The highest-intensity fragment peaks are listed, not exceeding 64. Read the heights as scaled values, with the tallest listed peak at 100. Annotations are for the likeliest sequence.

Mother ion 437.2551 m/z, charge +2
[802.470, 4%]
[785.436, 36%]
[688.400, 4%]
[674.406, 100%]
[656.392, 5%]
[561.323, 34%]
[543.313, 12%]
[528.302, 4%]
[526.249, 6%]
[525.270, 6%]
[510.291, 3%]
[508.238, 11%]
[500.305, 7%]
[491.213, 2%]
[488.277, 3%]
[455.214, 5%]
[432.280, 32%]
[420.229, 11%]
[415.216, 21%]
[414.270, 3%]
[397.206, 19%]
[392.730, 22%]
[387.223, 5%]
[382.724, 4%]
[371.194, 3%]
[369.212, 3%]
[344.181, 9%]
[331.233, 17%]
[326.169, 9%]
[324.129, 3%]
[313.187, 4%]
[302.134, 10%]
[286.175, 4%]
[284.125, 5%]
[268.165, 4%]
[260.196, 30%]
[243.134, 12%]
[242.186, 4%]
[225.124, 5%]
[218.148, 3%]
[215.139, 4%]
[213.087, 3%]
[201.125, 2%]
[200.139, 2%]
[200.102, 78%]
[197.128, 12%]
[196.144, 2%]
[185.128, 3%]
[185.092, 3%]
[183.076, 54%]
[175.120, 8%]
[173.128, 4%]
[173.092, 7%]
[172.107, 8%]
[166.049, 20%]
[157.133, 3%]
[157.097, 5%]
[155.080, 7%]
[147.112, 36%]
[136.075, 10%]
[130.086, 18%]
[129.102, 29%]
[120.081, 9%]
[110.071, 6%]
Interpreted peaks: y1+ (147.11); y2+ (260.20); y3+ (331.23); y4+ (432.28); y5+ (561.32); y6+ (674.41); y7+ (802.47); b2+ (200.10); b3+ (313.19); y1-H2O+ (129.10); y1-NH3+ (130.09); y2-H2O+ (242.19); y4-H2O+ (414.27); y5-H2O+ (543.31); y6-H2O+ (656.39); y7-NH3+ (785.44); y7-H2O++ (392.73); b2-NH3+ (183.08); b5-H2O+ (525.27); b5-NH3+ (526.25); a2+ (172.11); int(TA-H2O) (155.08); int(AL-CO) (157.13); int(TA) (173.09); int(AL) (185.13); int(LE-CO) (215.14); int(LE-H2O) (225.12); int(LE) (243.13); int(TAL-H2O) (268.17); int(ETA-H2O) (284.13); int(TAL) (286.18); int(ETA) (302.13); int(LET-H2O) (326.17); int(LET) (344.18); int(QLE) (371.19); int(LETA) (415.22)
Assignment: AQLETALK
Match confidence: confident
Modified residues: none | Elemental formula: C38H68N10O13 | Share of listed intensity explained: 79% | Backbone bonds with an ion: 7 of 7 | Observed mass: 872.496 Da

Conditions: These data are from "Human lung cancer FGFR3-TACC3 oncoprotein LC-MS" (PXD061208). The sample was prepared from Homo sapiens. The sample: strain: A549; material: cell lysate immunoprecipitate; genotype: FGFR3 overexpression; extract: anti-FLAG immunoprecipitation. The sample was digested using trypsin. Run on Orbitrap Exploris 480, fragmented with HCD.